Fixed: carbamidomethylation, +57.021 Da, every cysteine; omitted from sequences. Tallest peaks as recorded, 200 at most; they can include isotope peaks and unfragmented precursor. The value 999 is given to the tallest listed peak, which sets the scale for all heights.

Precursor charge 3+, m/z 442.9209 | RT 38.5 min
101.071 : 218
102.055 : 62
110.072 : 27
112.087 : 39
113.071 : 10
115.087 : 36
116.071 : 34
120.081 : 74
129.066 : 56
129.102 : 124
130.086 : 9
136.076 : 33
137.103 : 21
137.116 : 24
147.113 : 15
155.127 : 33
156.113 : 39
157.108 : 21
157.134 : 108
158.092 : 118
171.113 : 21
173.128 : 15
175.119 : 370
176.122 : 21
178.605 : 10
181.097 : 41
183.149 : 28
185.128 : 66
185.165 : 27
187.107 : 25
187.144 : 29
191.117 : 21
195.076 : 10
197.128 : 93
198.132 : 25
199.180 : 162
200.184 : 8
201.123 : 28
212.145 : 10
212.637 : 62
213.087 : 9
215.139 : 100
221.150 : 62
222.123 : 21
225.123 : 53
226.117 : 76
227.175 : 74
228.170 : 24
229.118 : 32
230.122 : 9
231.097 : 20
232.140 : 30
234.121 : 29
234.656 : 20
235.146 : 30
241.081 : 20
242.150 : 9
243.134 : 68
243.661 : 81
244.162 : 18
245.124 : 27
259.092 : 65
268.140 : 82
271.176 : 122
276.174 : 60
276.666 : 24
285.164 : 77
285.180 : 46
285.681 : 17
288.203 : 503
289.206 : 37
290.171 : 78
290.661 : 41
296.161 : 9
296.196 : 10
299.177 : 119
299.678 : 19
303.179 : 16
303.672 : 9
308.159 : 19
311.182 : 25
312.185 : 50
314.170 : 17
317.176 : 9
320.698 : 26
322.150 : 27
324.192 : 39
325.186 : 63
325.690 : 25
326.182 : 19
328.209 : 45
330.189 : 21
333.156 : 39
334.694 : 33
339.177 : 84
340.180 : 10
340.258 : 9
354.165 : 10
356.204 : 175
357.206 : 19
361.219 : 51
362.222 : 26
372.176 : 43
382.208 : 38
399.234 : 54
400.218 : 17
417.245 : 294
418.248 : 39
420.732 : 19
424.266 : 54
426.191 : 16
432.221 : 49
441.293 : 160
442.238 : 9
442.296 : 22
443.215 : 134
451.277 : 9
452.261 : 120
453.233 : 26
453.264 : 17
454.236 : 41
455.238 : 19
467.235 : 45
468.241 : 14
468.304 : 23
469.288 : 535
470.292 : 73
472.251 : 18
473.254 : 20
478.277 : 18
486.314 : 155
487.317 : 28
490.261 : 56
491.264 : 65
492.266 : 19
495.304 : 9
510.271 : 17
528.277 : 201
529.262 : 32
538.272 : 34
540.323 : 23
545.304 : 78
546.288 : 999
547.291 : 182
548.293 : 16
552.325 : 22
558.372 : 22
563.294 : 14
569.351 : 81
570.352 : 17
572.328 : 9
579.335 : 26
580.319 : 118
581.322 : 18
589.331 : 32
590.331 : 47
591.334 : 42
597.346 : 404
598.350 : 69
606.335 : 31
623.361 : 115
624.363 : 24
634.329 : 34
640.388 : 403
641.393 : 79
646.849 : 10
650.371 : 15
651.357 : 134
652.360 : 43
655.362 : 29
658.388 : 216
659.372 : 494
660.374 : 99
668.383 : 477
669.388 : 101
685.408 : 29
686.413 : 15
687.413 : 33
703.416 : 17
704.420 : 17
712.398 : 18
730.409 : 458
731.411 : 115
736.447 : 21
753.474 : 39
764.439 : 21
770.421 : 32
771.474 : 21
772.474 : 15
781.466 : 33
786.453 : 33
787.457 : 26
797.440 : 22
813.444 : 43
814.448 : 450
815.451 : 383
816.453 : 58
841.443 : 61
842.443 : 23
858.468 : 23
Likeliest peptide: QRALQALEELR - very high
Modifications: none | Elemental formula: C56H99N19O18 | Theoretical neutral mass: 1325.7415 Da | Matched intensity: 65% | Protein match: Plectin (PLEC, Q15149) | Species: Homo sapiens | Neutral mass: 1325.741 Da | Order taken from the database: Q1-R2
Fragment ions: 101.071: a1, 102.055: imm E, 112.087: imm R-NH3, 157.108: y1-H2O, 157.134: internal AL-CO, 158.092: y1-NH3, 175.119: y1, 176.122: y1 iso1, 178.605: b3++, 185.128: internal AL, 215.139: internal LE-CO, 225.123: internal LE-H2O, 231.097: internal EE-CO, 235.146: b4++, 241.081: internal EE-H2O, 242.150: internal LQ, 243.134: internal LE, 259.092: internal EE, 268.140: b2-NH3, 271.176: y2-NH3, 285.164: b2, 288.203: y2, 289.206: y2 iso1, 290.171: b5-H2O++, 290.661: b5-NH3++, 296.161: internal ALE-H2O, 299.177: b5++, 299.678: b5++ iso1, 314.170: internal ALE, 326.182: b6-NH3++, 328.209: a3, 330.189: y5++, 334.694: b6++, 339.177: b3-NH3, 340.180: b3-NH3 iso1, 354.165: internal LEE-H2O, 356.204: b3, 357.206: b3 iso1, 372.176: internal LEE, 399.234: y3-H2O, 400.218: y3-NH3, 417.245: y3, 418.248: y3 iso1, 420.732: y7-H2O++, 441.293: a4, 442.296: a4 iso1, 443.215: internal ALEE, 451.277: b4-H2O, 452.261: b4-NH3, 453.264: b4-NH3 iso1, 469.288: b4, 470.292: b4 iso1, 528.277: y4-H2O, 529.262: y4-NH3, 546.288: y4, 547.291: y4 iso1, 548.293: y4 iso2, 569.351: a5, 570.352: a5 iso1, 579.335: b5-H2O, 580.319: b5-NH3, 581.322: b5-NH3 iso1, 597.346: b5, 598.350: b5 iso1, 640.388: a6, 641.393: a6 iso1, 650.371: b6-H2O, 651.357: b6-NH3, 652.360: b6-NH3 iso1, 659.372: y5, 660.374: y5 iso1, 668.383: b6, 669.388: b6 iso1, 712.398: y6-H2O, 730.409: y6, 731.411: y6 iso1, 753.474: a7, 764.439: b7-NH3, 781.466: b7, 841.443: y7-NH3, 842.443: y7-NH3 iso1, 858.468: y7

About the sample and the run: The biological material was derived from Homo sapiens. Protein cleavage by trypsin. Dissociation method: HCD.